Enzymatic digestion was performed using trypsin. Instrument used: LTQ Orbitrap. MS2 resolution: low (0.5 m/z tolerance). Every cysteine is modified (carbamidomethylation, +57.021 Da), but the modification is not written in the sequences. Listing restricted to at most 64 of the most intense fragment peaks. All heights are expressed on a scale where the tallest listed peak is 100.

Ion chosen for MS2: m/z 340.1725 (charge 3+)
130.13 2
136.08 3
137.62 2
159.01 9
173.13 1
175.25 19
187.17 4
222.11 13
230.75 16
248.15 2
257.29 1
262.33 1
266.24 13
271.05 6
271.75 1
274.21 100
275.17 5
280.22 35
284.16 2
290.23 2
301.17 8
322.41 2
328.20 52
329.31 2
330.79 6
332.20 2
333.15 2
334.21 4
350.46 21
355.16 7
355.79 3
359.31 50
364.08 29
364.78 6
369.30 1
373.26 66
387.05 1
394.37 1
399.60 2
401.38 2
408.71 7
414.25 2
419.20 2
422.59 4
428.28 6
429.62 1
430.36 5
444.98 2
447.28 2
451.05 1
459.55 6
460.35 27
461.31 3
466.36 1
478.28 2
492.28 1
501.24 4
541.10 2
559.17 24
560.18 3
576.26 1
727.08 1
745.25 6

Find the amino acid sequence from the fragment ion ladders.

The precursor sits at m/z 340.1725 with charge 3+, so the neutral mass is 1017.496 Da.

With water plus a proton (19.018) as the starting point, the y ladder from the C-terminus reads:
y1 175.25: +156.23 = R
y2 274.21: +98.96 = V
y3 460.35: +186.14 = W
From the final y ion to the full peptide (MH+): 558.15 = a gap, not read here

With a proton (1.007) as the starting point, the b ladder from the N-terminus reads:
b2 301.17: +300.16 = perhaps H + Y, or N + W (order unknown)
b3 430.36: +129.19 = E
b4 559.17: +128.81 = E
b5 745.25: +186.08 = W
Step from the final b ion to the whole peptide (MH+ - H2O): 255.24 = perhaps R + V (order unknown)

Partial sequence: <300.16>EEWVR.

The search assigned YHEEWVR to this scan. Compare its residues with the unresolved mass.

300.16 = YH (calculated 300.122)
Whole peptide: calculated 1017.467 Da, measured 1017.496.

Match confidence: firm
Fragment matches:
* 274.21 = y2
* 373.26 = b5^2
* 280.22 = b4^2
* 364.08 = b5-H2O^2
* 460.35 = y3
* 559.17 = b4
* 175.25 = y1
* 230.75 = y3^2
* 159.01 = imm. W
* 301.17 = b2
* 428.28 = y6^2
* 745.25 = b5
* 430.36 = b3
* 560.18 = b4+i
* 461.31 = y3+i